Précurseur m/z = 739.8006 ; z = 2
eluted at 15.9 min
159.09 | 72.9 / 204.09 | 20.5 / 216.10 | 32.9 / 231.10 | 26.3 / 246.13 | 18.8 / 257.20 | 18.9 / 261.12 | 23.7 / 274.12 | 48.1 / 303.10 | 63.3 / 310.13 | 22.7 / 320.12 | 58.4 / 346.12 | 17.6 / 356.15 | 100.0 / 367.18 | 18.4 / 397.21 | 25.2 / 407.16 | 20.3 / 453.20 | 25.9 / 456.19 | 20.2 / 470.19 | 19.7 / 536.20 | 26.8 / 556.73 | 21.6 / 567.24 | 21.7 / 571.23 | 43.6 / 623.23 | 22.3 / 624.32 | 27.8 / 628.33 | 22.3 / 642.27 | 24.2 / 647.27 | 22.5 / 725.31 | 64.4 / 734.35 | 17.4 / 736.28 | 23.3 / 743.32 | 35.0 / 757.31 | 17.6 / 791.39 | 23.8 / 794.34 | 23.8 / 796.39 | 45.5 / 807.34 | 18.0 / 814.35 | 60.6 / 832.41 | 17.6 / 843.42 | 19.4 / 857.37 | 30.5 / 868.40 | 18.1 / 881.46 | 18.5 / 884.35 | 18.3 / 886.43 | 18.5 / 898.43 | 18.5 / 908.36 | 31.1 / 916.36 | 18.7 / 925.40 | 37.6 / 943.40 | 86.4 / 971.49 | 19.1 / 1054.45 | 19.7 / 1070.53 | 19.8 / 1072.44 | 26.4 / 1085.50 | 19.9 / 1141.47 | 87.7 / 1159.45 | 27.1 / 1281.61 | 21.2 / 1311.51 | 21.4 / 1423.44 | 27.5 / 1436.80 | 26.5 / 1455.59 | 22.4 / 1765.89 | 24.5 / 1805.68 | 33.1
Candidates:
* TNPEETAAEESWD (prob. 99%)
Theoretical neutral mass: 1477.5845 Da | Precursor error: +1.5 ppm | Share of listed intensity explained: 47% | Bonds covered: 8 of 12 | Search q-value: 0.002 | Protein: Leukocyte antigen CD37 (CD37, P11049) | Observed mass: 1477.587 Da
Peaks accounted for: y2 at 320.12, y3 at 407.16, y4 at 536.20, y6 at 736.28, y7 at 807.34, y8 at 908.36, b2 at 216.10, b5 at 571.23, b7 at 743.32, b8 at 814.35, b9 at 943.40, b10 at 1072.44, b11 at 1159.45, b7-H2O at 725.31, b9-H2O at 925.40, b10-H2O at 1054.45, b11-H2O at 1141.47, int(EES) at 346.12, int(PEE) at 356.15, int(NPEE) at 470.19, W immonium at 159.09

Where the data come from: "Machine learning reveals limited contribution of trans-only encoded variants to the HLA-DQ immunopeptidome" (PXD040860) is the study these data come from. The sample was taken from Homo sapiens. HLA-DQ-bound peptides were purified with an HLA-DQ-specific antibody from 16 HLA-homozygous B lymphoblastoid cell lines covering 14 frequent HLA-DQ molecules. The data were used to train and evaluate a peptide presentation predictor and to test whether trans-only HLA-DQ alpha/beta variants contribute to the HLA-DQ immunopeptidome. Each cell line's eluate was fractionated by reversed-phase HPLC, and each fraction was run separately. Proteolytic digestion was not part of the sample preparation. The spectra were recorded on TripleTOF 5600.